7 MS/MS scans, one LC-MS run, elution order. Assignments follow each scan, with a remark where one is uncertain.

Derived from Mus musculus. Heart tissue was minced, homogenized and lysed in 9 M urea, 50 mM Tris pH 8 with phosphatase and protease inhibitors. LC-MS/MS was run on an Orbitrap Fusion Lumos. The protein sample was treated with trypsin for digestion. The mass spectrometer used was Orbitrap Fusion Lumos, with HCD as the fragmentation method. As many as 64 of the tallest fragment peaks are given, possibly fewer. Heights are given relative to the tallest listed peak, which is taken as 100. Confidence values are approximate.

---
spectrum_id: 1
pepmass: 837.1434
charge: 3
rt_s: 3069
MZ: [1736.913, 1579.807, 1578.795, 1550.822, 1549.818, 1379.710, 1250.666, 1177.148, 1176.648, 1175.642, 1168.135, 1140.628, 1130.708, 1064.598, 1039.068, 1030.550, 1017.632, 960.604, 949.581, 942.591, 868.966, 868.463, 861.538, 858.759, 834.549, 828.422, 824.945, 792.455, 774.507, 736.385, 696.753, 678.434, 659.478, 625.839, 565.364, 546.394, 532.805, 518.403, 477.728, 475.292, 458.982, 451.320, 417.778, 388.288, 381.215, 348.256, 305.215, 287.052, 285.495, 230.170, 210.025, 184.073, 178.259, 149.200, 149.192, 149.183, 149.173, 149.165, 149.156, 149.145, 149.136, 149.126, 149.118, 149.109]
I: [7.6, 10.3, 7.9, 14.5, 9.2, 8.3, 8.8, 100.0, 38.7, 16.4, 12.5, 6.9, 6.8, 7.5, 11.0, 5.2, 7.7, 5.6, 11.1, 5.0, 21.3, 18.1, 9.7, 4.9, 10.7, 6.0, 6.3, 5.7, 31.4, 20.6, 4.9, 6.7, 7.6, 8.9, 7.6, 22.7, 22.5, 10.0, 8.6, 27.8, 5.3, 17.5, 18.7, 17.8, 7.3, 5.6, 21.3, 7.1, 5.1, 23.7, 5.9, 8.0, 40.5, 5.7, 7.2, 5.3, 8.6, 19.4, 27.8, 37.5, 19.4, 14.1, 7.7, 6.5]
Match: K[TMTpro]ILDSVGIEADDDRLNK[TMTpro] (confident)
Bond coverage: 14 of 16
Fragment ions: 305.215 -> tag ion, 417.778 -> y4++, 451.320 -> y1, 475.292 -> y5++, 518.403 -> a2, 532.805 -> y6++, 546.394 -> b2, 565.364 -> y2, 625.839 -> y8++, 659.478 -> b3, 774.507 -> b4, 824.945 -> y12++, 834.549 -> y4, 861.538 -> b5, 868.463 -> y13++, 868.966 -> y13++ M+1, 942.591 -> b6-H2O, 949.581 -> y5, 960.604 -> b6, 1017.632 -> b7, 1030.550 -> y16-NH3++, 1039.068 -> y16++, 1064.598 -> y6, 1130.708 -> b8, 1250.666 -> y8, 1379.710 -> y9, 1549.818 -> y11, 1550.822 -> y11 M+1

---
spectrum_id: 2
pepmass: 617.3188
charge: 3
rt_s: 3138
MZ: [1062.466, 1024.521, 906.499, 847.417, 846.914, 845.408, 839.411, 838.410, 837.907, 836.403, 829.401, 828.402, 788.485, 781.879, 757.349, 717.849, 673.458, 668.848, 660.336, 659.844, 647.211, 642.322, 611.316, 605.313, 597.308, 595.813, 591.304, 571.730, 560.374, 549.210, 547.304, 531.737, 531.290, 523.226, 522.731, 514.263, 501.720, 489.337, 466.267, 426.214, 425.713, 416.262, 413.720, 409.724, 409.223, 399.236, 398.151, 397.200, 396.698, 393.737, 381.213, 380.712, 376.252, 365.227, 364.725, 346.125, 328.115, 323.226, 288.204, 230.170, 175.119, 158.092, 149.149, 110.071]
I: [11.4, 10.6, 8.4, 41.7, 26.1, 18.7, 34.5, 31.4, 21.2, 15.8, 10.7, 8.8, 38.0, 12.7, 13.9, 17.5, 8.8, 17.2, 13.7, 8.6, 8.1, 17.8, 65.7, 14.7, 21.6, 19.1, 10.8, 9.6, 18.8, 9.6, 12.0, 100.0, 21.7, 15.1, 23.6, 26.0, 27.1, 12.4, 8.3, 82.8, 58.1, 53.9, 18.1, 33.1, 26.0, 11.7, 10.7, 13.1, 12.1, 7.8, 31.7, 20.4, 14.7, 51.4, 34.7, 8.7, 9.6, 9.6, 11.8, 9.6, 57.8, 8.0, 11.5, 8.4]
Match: none found

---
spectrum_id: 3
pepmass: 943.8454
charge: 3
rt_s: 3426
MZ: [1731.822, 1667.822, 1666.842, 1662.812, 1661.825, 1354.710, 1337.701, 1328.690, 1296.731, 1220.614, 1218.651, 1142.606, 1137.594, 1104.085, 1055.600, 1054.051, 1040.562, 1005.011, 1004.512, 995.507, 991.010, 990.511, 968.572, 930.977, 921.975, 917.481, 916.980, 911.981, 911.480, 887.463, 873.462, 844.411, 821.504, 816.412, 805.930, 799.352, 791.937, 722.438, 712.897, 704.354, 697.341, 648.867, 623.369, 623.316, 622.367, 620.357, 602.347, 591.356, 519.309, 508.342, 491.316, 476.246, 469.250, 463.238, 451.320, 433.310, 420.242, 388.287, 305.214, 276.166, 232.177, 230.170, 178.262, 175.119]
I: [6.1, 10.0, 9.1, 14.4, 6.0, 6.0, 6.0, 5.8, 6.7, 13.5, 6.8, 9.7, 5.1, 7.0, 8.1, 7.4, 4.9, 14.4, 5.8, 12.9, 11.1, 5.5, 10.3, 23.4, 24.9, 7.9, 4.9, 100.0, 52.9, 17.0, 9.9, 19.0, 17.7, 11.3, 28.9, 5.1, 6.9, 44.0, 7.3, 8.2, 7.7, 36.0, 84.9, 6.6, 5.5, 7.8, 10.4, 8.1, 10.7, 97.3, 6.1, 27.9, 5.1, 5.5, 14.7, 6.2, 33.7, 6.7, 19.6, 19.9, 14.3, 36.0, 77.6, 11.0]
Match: [TMTpro]-DVTK[TMTpro]EDQGEYSFVVDGK[TMTpro] via the M+1 peak (confident)
Bond coverage: 14 of 16
Fragment ions: 305.214 -> tag ion, 420.242 -> b1, 433.310 -> y1-H2O, 451.320 -> y1, 491.316 -> a2, 508.342 -> y2, 519.309 -> b2, 591.356 -> b5++, 602.347 -> b3-H2O, 620.357 -> b3, 623.369 -> y3, 648.867 -> b6++, 712.897 -> b7++, 722.438 -> y4, 805.930 -> b9++, 821.504 -> y5, 887.463 -> b10++, 921.975 -> b11-H2O++, 930.977 -> b11++, 968.572 -> y6, 995.507 -> b12-H2O++, 1004.512 -> b12++, 1005.011 -> b12++ M+1, 1054.051 -> b13++, 1055.600 -> y7, 1296.731 -> b6

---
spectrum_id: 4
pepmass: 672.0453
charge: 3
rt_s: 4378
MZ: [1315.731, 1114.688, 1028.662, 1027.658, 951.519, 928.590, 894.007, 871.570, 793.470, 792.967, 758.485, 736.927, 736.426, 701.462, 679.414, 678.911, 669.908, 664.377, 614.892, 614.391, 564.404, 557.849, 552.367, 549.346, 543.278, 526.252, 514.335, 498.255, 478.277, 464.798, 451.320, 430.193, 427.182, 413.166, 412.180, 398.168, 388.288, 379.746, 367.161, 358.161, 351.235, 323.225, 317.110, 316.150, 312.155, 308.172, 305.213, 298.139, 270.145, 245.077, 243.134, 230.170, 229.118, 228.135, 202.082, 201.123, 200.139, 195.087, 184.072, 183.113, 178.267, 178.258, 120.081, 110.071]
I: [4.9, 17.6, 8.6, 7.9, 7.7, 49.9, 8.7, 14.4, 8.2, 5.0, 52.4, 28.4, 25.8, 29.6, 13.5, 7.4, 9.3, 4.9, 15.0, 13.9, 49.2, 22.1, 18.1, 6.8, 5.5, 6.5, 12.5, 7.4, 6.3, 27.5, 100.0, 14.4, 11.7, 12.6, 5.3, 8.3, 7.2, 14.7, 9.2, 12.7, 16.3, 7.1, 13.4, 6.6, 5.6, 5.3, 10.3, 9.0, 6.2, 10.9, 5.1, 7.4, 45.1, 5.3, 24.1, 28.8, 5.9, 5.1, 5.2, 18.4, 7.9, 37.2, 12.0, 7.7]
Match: IDSNLDELSVGLGHLK[TMTpro] (confident)
Bond coverage: 14 of 15
Fragment ions: 110.071 -> imm(H), 184.072 -> int(SN-H2O), 195.087 -> int(GH), 200.139 -> int(NL-CO), 201.123 -> a2, 202.082 -> int(SN), 228.135 -> int(NL), 229.118 -> b2, 243.134 -> int(EL), 245.077 -> int(DE), 298.139 -> b3-H2O, 305.213 -> tag ion, 308.172 -> int(LGH), 316.150 -> b3, 317.110 -> int(DSN), 351.235 -> y3++, 358.161 -> int(LDE), 379.746 -> y4++, 412.180 -> b4-H2O, 413.166 -> b4-NH3, 430.193 -> b4, 451.320 -> y1, 464.798 -> y6++, 514.335 -> y7++, 526.252 -> b5-NH3, 543.278 -> b5, 557.849 -> y8++, 564.404 -> y2, 614.391 -> y9++, 614.892 -> y9++ M+1, 669.908 -> y10-H2O++, 678.911 -> y10++, 701.462 -> y3, 736.426 -> y11++, 736.927 -> y11++ M+1, 758.485 -> y4, 792.967 -> y12++, 793.470 -> y12++ M+1, 871.570 -> y5, 928.590 -> y6, 1027.658 -> y7, 1028.662 -> y7 M+1, 1114.688 -> y8

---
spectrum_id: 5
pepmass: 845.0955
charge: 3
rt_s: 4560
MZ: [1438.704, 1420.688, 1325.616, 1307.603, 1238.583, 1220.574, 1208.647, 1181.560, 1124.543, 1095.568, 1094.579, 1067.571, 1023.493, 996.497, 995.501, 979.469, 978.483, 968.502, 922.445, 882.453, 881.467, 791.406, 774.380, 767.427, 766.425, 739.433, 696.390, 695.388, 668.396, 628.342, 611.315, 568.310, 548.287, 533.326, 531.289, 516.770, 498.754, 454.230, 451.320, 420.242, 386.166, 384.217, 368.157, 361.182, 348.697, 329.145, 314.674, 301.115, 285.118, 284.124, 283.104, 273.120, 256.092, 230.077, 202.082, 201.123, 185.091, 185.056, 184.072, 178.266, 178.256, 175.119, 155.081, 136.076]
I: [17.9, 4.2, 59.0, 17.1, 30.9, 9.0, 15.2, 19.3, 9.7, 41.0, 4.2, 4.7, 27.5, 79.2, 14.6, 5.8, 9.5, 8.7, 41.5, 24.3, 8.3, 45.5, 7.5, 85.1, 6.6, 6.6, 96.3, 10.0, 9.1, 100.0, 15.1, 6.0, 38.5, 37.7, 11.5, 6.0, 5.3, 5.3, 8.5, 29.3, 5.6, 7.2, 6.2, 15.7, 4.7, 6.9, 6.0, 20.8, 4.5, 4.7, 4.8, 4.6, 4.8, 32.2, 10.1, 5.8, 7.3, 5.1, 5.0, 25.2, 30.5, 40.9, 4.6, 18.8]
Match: [TMTpro]-DLYAN[Deamidated]NVLSGGTTMYPGIADR (leaning) / [TMTpro]-DLYANN[Deamidated]VLSGGTTMYPGIADR (doubtful)
Fragment ions for the first candidate: 136.076 -> imm(Y), 155.081 -> int(PG), 175.119 -> y1, 184.072 -> int(SGG-H2O), 201.123 -> int(LS), 202.082 -> int(SGG), 230.077 -> int(N[Deamidated]N), 273.120 -> y2-NH3, 301.115 -> int(AN[Deamidated]N), 314.674 -> y6++, 329.145 -> int(N[Deamidated]NV), 361.182 -> y3, 420.242 -> b1, 454.230 -> int(PGIAD), 531.289 -> y5, 533.326 -> b2, 611.315 -> y6-NH3, 628.342 -> y6, 668.396 -> a3, 696.390 -> b3, 739.433 -> a4, 767.427 -> b4, 774.380 -> y7-NH3, 791.406 -> y7, 882.453 -> b5, 922.445 -> y8, 968.502 -> a6, 978.483 -> b6-H2O, 979.469 -> b6-NH3, 996.497 -> b6, 1023.493 -> y9, 1067.571 -> a7, 1095.568 -> b7, 1124.543 -> y10, 1181.560 -> y11, 1208.647 -> b8, 1220.574 -> y12-H2O, 1238.583 -> y12, 1307.603 -> y13-H2O, 1325.616 -> y13, 1420.688 -> y14-H2O, 1438.704 -> y14

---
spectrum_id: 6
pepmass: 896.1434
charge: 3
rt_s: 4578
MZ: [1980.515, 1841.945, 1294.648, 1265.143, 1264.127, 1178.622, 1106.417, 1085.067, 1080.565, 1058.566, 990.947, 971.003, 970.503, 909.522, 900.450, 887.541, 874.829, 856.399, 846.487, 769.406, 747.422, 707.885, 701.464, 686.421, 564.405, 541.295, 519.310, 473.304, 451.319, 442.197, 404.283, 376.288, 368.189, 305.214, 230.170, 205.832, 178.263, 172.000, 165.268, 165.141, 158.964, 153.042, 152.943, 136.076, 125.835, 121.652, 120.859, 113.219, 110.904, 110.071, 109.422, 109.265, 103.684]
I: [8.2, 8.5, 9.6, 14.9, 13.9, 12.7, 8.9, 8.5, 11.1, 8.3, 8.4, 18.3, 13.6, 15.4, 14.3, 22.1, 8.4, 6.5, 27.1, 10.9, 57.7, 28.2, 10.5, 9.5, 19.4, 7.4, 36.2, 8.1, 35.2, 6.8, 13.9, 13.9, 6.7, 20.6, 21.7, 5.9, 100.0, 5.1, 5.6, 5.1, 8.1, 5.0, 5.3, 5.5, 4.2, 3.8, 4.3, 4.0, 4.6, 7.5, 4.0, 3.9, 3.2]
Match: [TMTpro]-VDIDVPDVDVHGPDWHLK[TMTpro] with a sodium ion in place of a proton (+21.982 Da); the site is not settled (fairly confident)
Fragment ions: 110.071 -> imm(H), 305.214 -> tag ion, 376.288 -> a1, 404.283 -> b1, 451.319 -> y1, 519.310 -> b2, 564.405 -> y2, 701.464 -> y3, 707.885 -> y9++, 747.422 -> b4, 846.487 -> b5, 887.541 -> y4, 900.450 -> b14++, 970.503 -> y14++, 971.003 -> y14++ M+1, 1058.566 -> b7, 1178.622 -> y7

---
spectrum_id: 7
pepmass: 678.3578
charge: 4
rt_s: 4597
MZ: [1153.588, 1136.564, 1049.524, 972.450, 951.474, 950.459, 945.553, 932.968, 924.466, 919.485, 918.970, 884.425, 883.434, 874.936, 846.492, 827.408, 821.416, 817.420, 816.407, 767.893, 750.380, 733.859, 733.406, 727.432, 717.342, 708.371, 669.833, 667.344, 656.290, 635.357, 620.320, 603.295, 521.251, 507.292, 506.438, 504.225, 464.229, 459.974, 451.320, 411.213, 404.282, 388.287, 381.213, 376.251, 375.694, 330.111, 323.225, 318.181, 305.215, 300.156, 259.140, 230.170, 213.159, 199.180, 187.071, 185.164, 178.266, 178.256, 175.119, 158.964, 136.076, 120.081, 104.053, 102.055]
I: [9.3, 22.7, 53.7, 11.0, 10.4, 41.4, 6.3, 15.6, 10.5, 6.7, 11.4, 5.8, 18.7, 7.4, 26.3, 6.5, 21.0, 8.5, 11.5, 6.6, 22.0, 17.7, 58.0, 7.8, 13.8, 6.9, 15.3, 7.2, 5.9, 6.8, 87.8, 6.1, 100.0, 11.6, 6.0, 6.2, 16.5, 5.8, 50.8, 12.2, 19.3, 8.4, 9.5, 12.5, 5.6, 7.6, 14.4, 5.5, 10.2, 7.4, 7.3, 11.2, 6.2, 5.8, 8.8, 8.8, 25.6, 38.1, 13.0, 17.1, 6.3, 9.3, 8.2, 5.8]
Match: AMQDAEVSK[TMTpro]SDIGEVILVGGMTR (fairly confident)
Bond coverage: 8 of 22
Fragment ions: 102.055 -> imm(E), 104.053 -> imm(M), 175.119 -> y1, 259.140 -> y2-NH3, 300.156 -> int(AEV), 305.215 -> tag ion, 464.229 -> y4, 504.225 -> y5-NH3, 521.251 -> y5, 603.295 -> y6-NH3, 620.320 -> y6, 667.344 -> b10-H2O++, 733.406 -> y7, 733.859 -> b11++, 846.492 -> y8, 883.434 -> b14++, 932.968 -> b15++, 945.553 -> y9